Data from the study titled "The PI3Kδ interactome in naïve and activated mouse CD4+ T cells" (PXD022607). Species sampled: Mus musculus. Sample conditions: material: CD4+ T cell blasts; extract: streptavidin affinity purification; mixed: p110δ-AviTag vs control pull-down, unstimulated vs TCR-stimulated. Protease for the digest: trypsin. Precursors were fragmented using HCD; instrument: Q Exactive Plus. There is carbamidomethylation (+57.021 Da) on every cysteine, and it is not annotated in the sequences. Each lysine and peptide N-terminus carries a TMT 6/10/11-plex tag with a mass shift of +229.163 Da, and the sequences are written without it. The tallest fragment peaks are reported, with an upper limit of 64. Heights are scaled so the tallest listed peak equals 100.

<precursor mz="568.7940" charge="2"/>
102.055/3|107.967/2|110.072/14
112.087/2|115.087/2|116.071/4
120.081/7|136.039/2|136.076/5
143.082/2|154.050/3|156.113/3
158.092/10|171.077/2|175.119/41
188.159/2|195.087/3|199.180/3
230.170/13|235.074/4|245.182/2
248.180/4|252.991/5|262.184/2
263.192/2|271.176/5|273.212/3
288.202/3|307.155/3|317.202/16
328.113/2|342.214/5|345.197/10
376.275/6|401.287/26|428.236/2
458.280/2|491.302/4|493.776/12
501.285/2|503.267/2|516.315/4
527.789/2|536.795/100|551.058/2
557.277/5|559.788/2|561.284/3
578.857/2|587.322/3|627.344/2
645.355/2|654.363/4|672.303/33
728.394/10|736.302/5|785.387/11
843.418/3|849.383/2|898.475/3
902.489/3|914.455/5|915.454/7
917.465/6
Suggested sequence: DM(ox)EDLLR
Certainty: 99%
Mods: oxidation on M2
Intensity explained: 67%
Organism: Mus musculus
Identified fragments: Imm-E (102.055), Imm-R-NH3 (112.087), y1-NH3 (158.092), y1 (175.119), cleaved tag (230.170), y2-NH3 (271.176), y2 (288.202), a1 (317.202), b1 (345.197), y3 (401.287), b2-CH4SO (428.236), y4 (516.315), prec-CH4SO²⁺ (536.795), b3-CH4SO (557.277), prec-H2O²⁺ (559.788), y5-H2O (627.344), y5 (645.355), b4-CH4SO (672.303), y6-CH4SO (728.394), b4 (736.302), b5-CH4SO (785.387), b5 (849.383), b6-CH4SO (898.475)